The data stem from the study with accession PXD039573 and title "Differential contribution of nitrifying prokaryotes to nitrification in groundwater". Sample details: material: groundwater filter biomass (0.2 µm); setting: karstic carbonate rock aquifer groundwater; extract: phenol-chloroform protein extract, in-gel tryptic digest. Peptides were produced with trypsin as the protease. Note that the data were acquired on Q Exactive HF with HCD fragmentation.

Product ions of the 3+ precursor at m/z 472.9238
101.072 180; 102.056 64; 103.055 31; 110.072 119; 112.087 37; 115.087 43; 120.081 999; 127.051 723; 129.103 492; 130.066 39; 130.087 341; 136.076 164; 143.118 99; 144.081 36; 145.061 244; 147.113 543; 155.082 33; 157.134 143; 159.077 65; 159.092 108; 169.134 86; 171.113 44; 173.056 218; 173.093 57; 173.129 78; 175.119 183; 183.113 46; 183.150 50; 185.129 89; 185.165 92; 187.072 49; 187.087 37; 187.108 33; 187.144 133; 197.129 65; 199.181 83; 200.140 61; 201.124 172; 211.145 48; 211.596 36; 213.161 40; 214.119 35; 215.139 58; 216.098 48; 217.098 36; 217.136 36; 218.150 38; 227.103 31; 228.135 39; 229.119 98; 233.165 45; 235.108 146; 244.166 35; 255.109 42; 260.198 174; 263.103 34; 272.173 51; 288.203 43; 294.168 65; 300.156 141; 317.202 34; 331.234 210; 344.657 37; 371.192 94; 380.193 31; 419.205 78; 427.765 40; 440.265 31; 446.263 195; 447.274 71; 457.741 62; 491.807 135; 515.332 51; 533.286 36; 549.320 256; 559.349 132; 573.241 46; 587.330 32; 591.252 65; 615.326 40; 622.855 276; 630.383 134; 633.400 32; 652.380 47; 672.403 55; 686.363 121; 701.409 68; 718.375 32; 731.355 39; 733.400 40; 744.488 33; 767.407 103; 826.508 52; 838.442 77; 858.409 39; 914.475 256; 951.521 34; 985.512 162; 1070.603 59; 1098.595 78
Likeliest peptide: GDFDRPVAIDALK
Assignment confidence: near certain
Chemical formula: C63H101N17O20 | Calculated monoisotopic mass: 1415.7409 Da | Precursor error: +6.1 ppm | Stretches of unproven order: G1-D2
Assignments: 112.087 imm R-NH3 | 120.081 imm F | 129.103 y1-H2O | 130.087 y1-NH3 | 145.061 a2 | 147.113 y1 | 173.056 b2 | 260.198 y2 | 300.156 internal AID | 331.234 y3 | 344.657 b6++ | 371.192 internal AIDA | 419.205 internal FDR | 446.263 y4 | 491.807 y9++ | 549.320 y10++ | 559.349 y5 | 573.241 b5-H2O | 591.252 b5 | 622.855 y11++ | 630.383 y6 | 826.508 y8 | 858.409 b8